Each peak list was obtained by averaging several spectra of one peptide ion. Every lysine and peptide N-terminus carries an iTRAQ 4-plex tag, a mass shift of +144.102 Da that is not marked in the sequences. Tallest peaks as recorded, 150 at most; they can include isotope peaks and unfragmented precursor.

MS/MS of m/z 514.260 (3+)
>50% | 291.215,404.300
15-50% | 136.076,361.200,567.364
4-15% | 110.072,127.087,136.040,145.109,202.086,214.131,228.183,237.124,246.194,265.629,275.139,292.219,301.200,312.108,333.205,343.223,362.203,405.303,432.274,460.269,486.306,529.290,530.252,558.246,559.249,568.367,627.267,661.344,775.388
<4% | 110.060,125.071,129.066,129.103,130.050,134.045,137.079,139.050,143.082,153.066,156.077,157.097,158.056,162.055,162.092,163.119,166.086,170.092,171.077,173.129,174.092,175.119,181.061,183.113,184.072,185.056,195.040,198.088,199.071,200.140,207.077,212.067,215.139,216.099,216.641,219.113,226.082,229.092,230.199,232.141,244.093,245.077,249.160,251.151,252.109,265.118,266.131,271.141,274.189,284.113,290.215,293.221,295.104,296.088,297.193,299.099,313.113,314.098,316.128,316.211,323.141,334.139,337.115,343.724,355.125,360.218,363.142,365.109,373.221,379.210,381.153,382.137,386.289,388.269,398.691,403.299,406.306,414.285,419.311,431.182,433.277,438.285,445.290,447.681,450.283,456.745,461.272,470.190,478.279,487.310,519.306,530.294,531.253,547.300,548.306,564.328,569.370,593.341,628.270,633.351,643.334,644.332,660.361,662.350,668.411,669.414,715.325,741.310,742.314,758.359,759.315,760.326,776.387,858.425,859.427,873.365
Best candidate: S[Phospho]FVSNNTYLK, confident
Formula: C61[13C]6H106N15[15N]2O22P
Ion assignments:
291.22,y1
404.30,y2
567.36,y3
668.41,y4
312.11,b1
558.25,b3
759.32,b5
873.37,b6
274.19,y1-NH3
386.29,y2-H2O
361.20,b2-H3PO4
460.27,b3-H3PO4
547.30,b4-H3PO4
627.27,b4-H2O
661.34,b5-H3PO4
741.31,b5-H2O
775.39,b6-H3PO4
284.11,a1
431.18,a2
530.25,a3
174.09,int. SN-CO
184.07,int. SN-H2O
198.09,int. NT-H2O
202.09,int. SN
216.10,int. NT
229.09,int. NN
237.12,int. TY-CO
265.12,int. TY
316.13,int. SNN
136.08,imm(Y)
145.11,cleaved tag
137.08,imm(Y) isotope
292.22,y1 isotope
293.22,y1 2nd isotope
313.11,b1 isotope
362.20,b2-H3PO4 isotope
405.30,y2 isotope
406.31,y2 2nd isotope
461.27,b3-H3PO4 isotope
531.25,a3 isotope
548.31,b4-H3PO4 isotope
559.25,b3 isotope
568.37,y3 isotope
569.37,y3 2nd isotope
628.27,b4-H2O isotope
662.35,b5-H3PO4 isotope
669.41,y4 isotope
742.31,b5-H2O isotope
760.33,b5 isotope
776.39,b6-H3PO4 isotope

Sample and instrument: The sample originates from Plasmodium falciparum. How were the ions fragmented? By HCD.